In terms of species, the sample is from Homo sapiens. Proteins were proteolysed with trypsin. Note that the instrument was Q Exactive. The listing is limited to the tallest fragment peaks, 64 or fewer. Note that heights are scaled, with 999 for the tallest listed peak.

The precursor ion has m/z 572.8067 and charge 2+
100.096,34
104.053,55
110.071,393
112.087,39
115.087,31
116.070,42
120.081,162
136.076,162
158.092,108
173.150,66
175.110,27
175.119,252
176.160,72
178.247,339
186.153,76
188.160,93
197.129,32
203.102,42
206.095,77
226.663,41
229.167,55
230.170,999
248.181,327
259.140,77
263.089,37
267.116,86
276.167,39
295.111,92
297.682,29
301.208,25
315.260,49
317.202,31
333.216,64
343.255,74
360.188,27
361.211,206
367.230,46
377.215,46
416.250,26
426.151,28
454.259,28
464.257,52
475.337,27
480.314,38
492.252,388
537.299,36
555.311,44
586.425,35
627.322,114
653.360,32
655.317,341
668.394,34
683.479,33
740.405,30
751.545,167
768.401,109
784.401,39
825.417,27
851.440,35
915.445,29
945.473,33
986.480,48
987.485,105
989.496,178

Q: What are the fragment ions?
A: 175.119 is y1+ +R, 276.167 is y2+ +T, 377.215 is y3+ +T, 653.360 is y5+ +YL, 784.401 is y6+ +M, 361.211 is b1+ +[+229.1629]-M, 492.252 is b2+ +M, 655.317 is b3+ +Y, 768.401 is b4+ +L, 158.092 is y1-NH3+, 259.140 is y2-NH3+, 360.188 is y3-NH3+, 851.440 is b5-H2O+, 333.216 is a1+, 464.257 is a2+, 627.322 is a3+, 740.405 is a4+, 104.053 is immonium M, 112.087 is immonium R-NH3, 136.076 is immonium Y, 230.170 is cleaved tag

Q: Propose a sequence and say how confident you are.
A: [+229.1629]-MMYLTTR
Probability: 99%
Competing matches: none found

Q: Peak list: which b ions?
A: b1, b2, b3 and b4.

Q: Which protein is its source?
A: Protein PALS2 (PALS2, Q9NZW5), residues 309 to 315.

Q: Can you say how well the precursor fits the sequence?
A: From the calculated m/z, 572.8064, an error of +0.5 ppm follows.